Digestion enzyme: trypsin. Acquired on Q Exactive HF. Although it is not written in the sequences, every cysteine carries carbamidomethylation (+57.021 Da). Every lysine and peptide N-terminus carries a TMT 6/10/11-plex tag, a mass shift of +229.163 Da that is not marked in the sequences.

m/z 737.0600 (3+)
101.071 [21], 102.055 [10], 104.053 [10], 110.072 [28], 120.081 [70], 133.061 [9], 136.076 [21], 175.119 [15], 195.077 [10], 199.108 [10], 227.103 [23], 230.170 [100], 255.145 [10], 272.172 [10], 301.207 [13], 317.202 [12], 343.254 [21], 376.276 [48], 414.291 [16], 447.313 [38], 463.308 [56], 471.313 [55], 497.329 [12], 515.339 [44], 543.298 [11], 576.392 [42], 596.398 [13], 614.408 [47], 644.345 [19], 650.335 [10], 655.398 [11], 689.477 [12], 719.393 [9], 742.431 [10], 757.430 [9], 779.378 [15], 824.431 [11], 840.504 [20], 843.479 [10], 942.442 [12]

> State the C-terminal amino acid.
The residue is lysine (K).

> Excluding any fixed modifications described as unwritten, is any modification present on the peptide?
No.

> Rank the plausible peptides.
LQPSSTSESMDQLLSK [0.90]

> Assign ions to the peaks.
376.276 y1 +K, 463.308 y2 +S, 576.392 y3 +L, 689.477 y4 +L, 343.254 b1 +L, 471.313 b2 +Q, 655.398 b4 +PS, 742.431 b5 +S, 843.479 b6 +T, 101.071 immonium Q, 102.055 immonium E, 104.053 immonium M, 230.170 tag ion

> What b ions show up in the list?
b1, b2, b4, b5 and b6.

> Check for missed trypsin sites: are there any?
There are none.

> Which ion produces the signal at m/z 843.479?
The identity of the m/z 843.479 peak is b6: the first 6 residues (LQPSST), charge 1+.

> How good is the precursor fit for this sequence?
-6.0 ppm, based on a calculated m/z of 737.0644.